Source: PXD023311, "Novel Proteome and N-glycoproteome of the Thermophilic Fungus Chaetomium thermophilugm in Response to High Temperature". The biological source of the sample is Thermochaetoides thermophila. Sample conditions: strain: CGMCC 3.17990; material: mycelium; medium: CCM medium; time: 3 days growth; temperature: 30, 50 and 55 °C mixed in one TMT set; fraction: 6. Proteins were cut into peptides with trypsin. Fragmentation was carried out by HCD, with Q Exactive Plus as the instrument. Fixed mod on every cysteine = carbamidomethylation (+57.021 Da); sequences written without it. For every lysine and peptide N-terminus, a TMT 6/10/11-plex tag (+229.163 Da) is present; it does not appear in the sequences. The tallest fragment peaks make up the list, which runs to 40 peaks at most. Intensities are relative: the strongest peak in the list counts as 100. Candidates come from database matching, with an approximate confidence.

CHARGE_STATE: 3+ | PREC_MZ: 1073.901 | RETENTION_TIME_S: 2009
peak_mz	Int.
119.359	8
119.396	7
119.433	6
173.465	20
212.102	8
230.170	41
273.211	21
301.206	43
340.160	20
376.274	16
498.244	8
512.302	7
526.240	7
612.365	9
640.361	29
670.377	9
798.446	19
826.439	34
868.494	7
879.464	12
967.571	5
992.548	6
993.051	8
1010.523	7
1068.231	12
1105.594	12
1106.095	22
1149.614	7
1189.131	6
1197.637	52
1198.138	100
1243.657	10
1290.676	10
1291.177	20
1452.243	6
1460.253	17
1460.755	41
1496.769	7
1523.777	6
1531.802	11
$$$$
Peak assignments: {"1198.14": "y_18++ isotope", "1197.64": "y_18++", "301.21": "b_1", "1460.76": "y_22++ isotope", "230.17": "cleaved tag", "826.44": "b_5", "640.36": "b_4", "1106.10": "y_16++ isotope", "273.21": "a_1", "340.16": "internal PNQ", "1291.18": "y_19++ isotope", "798.45": "a_5", "1460.25": "y_22++", "376.27": "y_1", "1068.23": "p-NH3+++", "1105.59": "y_16++", "879.46": "y_12++", "1243.66": "y_8", "1290.68": "y_19++", "670.38": "y_3", "612.37": "a_4", "212.10": "internal PN", "993.05": "y_14++ isotope", "1010.52": "b_7", "512.30": "b_3", "526.24": "internal PNQW", "1189.13": "y_18-NH3++", "992.55": "y_14++"}
Peptide matches:
1) APNQWPSPELLPNFRPVFTEYMK: fairly confident, 90%
Molecular formula: C146[13C]8H229N33[15N]2O38S
Matched intensity: 86%
Backbone bonds with an ion: 10 of 22
Protein: Fe2OG dioxygenase domain-containing protein (CTHT_0058300, G0SCS9)
Organism: Chaetomium thermophilum
Neutral mass: 3218.681 Da